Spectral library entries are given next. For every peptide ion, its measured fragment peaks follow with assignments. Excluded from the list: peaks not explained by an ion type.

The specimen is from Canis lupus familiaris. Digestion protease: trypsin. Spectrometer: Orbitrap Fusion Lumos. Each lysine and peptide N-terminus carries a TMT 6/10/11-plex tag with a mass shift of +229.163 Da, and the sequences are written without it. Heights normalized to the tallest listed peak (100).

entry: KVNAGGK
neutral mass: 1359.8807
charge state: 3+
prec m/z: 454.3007
   mass/charge         height          label
--------------------------------------------
       230.171            100     intact tag
       343.753             11           b2^2
       376.276             20             y1
       436.294              9           b4^2
       490.320             46             y3
       559.435             45             a1
       561.357             27             y4
       587.429             43             b1
       658.376              6          y5-17
       658.503             38             a2
       675.400             36             y5
       772.547             14             a3
       774.470             34             y6
       800.541             48             b3
       928.600             15             b5
Confidence: 99%

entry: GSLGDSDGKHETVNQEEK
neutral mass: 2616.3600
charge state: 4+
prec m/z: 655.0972
   mass/charge         height          label
--------------------------------------------
       110.071             23         imm. H
       230.170             51     intact tag
       267.108             12         int HE
       376.276             55             y1
       487.308             19             b3
       505.319             68             y2
       581.310             12          b13^3
       634.362             53             y3
       659.358             54             b5
       745.395             19          y4-17
       762.420             23             y4
       859.444             12          y5-17
       861.415             42             b7
       876.461             26             y5
       975.533             13             y6
      1275.696            100             b9
      1384.759             33            a10
      1412.755             83            b10
      1513.803             26            a11
      1541.796             82            b11
      1624.835             61         b12-18
      1642.845             42            b12
      1723.912             11         b13-18
      1855.958             12            b14
      1984.019             11            b15
Confidence: 99%

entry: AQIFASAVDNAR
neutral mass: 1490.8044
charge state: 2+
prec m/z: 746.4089
   mass/charge         height          label
--------------------------------------------
       158.093             13          y1-17
       175.118             43             y1
       230.077              9         int DN
       230.170             60     intact tag
       273.212             19             a1
       301.207             23             b1
       360.199            100             y3
       401.271             11             a2
       429.266             50             b2
       458.200             14          y4-17
       475.226             35             y4
       514.356             11             a3
       542.350             41             b3
       645.326             21             y6
       689.420             23             b4
       760.456             22             b5
       829.478              9          b6-18
       847.486             22             b6
       900.514             14          b7-18
       918.522             19             b7
       950.472             18             y9
      1017.598             12             b8
      1132.618             18             b9
Confidence: 99%

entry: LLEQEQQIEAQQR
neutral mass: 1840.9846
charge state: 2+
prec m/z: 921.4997
   mass/charge         height          label
--------------------------------------------
       175.119             27             y1
       230.170            100     intact tag
       286.150             11          y2-17
       315.259             36             a1
       343.254             55             b1
       456.340             17             b2
       502.273             27             y4
       557.390             10             a3
       585.381             27             b3
       713.439             17             b4
       842.483             23             b5
       970.540             19             b6
      1211.680             15             b8
Confidence: 99%